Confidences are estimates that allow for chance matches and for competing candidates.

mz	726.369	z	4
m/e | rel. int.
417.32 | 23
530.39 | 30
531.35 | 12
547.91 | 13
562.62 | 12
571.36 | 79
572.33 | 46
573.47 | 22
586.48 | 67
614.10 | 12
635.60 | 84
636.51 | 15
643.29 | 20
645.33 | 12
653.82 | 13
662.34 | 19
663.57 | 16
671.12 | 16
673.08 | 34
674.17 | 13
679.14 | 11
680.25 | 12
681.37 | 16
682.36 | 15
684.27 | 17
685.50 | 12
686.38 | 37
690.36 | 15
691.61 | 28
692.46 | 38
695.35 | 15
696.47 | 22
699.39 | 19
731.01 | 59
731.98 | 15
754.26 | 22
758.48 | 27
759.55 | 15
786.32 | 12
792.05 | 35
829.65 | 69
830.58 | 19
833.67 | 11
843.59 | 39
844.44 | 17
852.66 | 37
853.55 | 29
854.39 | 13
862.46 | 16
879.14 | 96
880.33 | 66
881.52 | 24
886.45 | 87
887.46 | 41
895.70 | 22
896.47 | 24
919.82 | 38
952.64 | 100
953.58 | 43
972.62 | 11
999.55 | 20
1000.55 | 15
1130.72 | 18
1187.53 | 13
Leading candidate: GFEHPSEVQHQALPQAM[+15.9949]LGADILAQAK
Conf.: secure, 99%
Matched intensity: 51%
Bond coverage: 11 of 26
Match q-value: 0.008
Protein: RNA helicase (TCDM_04204, V5B1V6)
Observed mass: 2901.447 Da
Cleavage: one end was not made by the enzyme
Residues whose order the peaks leave open: G1-L13, P14-Q15, A24-A26
Assigned peaks: y4 (417.32) | y5 (530.39) | y6 (643.29) | y7 (758.48) | y8 (829.65) | y9 (886.45) | y10 (999.55) | b13²⁺ (731.01) | b15²⁺ (843.59) | b16²⁺ (879.14) | b16³⁺ (586.48) | b17²⁺ (952.64) | b17³⁺ (635.60) | b21²⁺ (1130.72) | b22³⁺ (792.05) | b26³⁺ (919.82) | b18³⁺ or y13²⁺ (673.08) | y5 iso1 (531.35) | y7 iso1 (759.55) | y8 iso1 (830.58) | y9 iso1 (887.46) | y10 iso1 (1000.55)

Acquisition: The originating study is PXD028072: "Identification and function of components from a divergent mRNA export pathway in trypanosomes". The specimen is from Trypanosoma cruzi Dm28c. The sample: strain: Dm28c; treatment: pull-down bait TcSub2. Digested with trypsin. Instrument used: LTQ Orbitrap XL ETD. The fragment scans are low resolution (about ±0.5 m/z).